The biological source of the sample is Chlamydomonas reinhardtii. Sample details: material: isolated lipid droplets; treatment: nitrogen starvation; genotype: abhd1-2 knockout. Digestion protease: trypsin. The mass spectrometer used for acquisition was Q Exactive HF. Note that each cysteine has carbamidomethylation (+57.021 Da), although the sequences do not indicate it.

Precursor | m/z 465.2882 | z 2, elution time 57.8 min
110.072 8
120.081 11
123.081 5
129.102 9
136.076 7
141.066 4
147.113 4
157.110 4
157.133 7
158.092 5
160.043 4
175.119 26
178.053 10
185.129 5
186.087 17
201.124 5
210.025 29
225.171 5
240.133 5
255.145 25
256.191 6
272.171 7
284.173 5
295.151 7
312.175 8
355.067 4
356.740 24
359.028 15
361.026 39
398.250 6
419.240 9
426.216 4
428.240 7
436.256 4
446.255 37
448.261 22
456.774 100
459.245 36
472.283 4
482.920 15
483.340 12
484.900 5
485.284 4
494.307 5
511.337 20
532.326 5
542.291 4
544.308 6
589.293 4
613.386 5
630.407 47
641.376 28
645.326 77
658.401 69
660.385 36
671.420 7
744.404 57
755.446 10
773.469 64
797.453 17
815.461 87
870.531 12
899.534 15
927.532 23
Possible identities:
#1 AAVRLFPR (95%)
Calculated mass: 928.5607 Da
Error: +1.3 ppm
Backbone bonds with an ion: 4 of 7
Protein match: Uncharacterized protein (CHLRE_06g266300v5, A0A2K3DN26)
Residues: 35-42
Order not fixed by the main ion series: A1-R4
Assigned peaks: 120.081 [immonium F] | 157.110 [y1-H2O+] | 158.092 [y1-NH3+] | 175.119 [y1+] | 255.145 [y2-NH3+] | 272.171 [y2+] | 398.250 [b4+] | 419.240 [y3+] | 456.774 [p-NH3++] | 483.340 [a5+] | 494.307 [b5-NH3+] | 511.337 [b5+] | 532.326 [y4+] | 630.407 [a6+] | 641.376 [b6-NH3+] | 658.401 [b6+] | 755.446 [b7+]